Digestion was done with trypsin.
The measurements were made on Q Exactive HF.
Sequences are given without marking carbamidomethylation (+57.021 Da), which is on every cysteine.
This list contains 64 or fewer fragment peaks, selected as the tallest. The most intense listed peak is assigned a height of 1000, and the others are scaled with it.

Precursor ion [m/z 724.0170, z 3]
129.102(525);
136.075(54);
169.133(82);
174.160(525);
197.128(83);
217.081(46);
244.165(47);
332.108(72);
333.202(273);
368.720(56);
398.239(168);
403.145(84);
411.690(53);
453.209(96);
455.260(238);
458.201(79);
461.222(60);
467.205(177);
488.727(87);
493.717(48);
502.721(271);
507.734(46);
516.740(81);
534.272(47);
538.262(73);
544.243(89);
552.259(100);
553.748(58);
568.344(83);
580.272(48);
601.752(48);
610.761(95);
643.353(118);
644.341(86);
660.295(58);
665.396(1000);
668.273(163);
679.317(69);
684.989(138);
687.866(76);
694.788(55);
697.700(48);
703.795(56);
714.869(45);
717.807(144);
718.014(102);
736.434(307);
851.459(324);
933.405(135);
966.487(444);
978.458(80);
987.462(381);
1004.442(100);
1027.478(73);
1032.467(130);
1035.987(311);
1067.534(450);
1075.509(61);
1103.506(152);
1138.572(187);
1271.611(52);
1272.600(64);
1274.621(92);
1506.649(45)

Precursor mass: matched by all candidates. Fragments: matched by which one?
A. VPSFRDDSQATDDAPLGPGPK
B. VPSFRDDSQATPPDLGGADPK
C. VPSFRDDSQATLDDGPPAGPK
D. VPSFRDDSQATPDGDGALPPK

Best fit: A

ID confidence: confident
Annotation:
129.102  y1-H2O+
169.133  a2+
197.128  b2+
217.081  TD internal
244.165  y2+
332.108  TDD internal
333.202  y7++
368.720  y8++
398.239  y4+
403.145  ATDD internal
455.260  y5+
507.734  b9-H2O++
516.740  b9++
534.272  y11++
552.259  b10++
568.344  y6+
660.295  b12++
665.396  y7+
717.807  b13++
718.014  precursor-H2O+++
736.434  y8+
851.459  y9+
966.487  y10+
978.458  y19-H2O++
987.462  y19++
1027.478  y20-NH3++
1032.467  b9+
1035.987  y20++
1067.534  y11+
1075.509  a10+
1103.506  b10+
1138.572  y12+